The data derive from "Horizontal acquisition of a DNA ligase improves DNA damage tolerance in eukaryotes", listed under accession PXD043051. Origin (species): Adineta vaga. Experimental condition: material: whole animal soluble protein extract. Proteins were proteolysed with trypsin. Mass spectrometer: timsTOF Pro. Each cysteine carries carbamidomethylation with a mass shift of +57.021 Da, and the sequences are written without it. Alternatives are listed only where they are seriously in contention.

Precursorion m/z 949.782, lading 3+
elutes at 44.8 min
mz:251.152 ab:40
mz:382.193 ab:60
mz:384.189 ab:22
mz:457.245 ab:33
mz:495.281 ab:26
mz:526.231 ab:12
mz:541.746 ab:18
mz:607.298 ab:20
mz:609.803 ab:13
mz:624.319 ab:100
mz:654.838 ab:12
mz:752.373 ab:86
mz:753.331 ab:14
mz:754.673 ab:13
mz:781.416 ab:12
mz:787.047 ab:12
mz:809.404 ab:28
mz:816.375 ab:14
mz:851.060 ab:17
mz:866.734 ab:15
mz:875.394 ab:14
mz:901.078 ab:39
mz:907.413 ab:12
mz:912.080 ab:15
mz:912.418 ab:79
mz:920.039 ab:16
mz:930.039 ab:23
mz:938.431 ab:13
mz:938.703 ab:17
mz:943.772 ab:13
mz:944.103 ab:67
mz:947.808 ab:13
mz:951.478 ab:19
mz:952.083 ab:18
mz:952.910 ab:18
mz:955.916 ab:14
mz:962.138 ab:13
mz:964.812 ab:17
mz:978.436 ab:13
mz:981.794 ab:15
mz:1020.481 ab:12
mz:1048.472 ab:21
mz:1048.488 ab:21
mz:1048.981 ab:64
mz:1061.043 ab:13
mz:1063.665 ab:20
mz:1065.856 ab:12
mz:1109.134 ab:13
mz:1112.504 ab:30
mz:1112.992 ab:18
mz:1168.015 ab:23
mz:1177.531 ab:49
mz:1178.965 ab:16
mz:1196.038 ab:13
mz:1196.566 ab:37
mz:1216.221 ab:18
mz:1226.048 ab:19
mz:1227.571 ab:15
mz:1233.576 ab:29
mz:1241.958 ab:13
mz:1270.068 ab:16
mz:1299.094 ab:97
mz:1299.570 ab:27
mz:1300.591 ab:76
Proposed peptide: LHMLEQGPSTHVSCNREEGLDFYK (good, 90%)
Modified residues: only the fixed ones
Theoretical neutral mass: 2846.3116 Da
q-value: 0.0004
Observed mass: 2846.324 Da
Ion assignments: 251.152 b2 | 382.193 b3 | 457.245 y3 | 495.281 b4 | 607.298 b11-H2O²⁺ | 624.319 b5 | 752.373 b6 | 809.404 b7 | 912.080 y23³⁺ | 943.772 precursor-H2O³⁺ | 944.103 precursor-NH3³⁺ | 1048.472 y18²⁺ | 1112.504 y19²⁺ | 1168.015 y20-H2O²⁺ | 1196.038 b21²⁺ | 1233.576 y21²⁺ | 1299.094 y22²⁺